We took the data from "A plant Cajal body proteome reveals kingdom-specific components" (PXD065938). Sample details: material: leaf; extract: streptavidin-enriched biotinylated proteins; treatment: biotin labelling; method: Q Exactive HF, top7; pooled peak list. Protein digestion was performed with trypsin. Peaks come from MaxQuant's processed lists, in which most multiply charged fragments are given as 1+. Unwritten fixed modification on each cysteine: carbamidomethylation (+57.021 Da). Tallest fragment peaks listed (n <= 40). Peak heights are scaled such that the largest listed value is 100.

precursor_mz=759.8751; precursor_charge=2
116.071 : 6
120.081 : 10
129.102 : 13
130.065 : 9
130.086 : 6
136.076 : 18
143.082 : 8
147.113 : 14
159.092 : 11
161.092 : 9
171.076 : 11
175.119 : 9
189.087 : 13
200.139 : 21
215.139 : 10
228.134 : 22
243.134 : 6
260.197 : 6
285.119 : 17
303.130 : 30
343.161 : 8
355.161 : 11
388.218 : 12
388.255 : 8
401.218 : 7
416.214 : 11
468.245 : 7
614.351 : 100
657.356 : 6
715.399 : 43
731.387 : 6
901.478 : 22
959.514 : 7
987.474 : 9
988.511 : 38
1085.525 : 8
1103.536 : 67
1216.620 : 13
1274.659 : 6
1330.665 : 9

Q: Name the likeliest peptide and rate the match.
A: STNLDSWTPEQLK
Reliability: 0.99

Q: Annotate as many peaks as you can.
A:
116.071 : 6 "?"
120.081 : 10 "?"
129.102 : 13 "y1-H2O+"
130.065 : 9 "?"
130.086 : 6 "y1-NH3+"
136.076 : 18 "?"
143.082 : 8 "?"
147.113 : 14 "y1+"
159.092 : 11 "immonium W"
161.092 : 9 "a2+"
171.076 : 11 "b2-H2O+"
175.119 : 9 "?"
189.087 : 13 "b2+"
200.139 : 21 "internal NL-CO"
215.139 : 10 "?"
228.134 : 22 "internal NL"
243.134 : 6 "?"
260.197 : 6 "y2+"
285.119 : 17 "b3-H2O+"
303.130 : 30 "b3+"
343.161 : 8 "internal NLD"
355.161 : 11 "internal PEQ"
388.218 : 12 "a4+"
388.255 : 8 "y3+"
401.218 : 7 "?"
416.214 : 11 "b4+"
468.245 : 7 "internal PEQL"
614.351 : 100 "y5+"
657.356 : 6 "?"
715.399 : 43 "y6+"
731.387 : 6 "?"
901.478 : 22 "y7+"
959.514 : 7 "?"
987.474 : 9 "?"
988.511 : 38 "y8+"
1085.525 : 8 "y9-H2O+"
1103.536 : 67 "y9+"
1216.620 : 13 "y10+"
1274.659 : 6 "?"
1330.665 : 9 "y11+"

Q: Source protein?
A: Probable ADP-ribosylation factor GTPase-activating protein AGD8 (LOC104248587, A0A1U7YGD3, Nicotiana sylvestris), residues 64 to 76; number of other genes with the same peptide: 2.

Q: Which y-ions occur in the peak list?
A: y1, y2, y3, y5, y6, y7, y8, y9, y10 and y11.

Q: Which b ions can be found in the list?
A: b2, b3 and b4.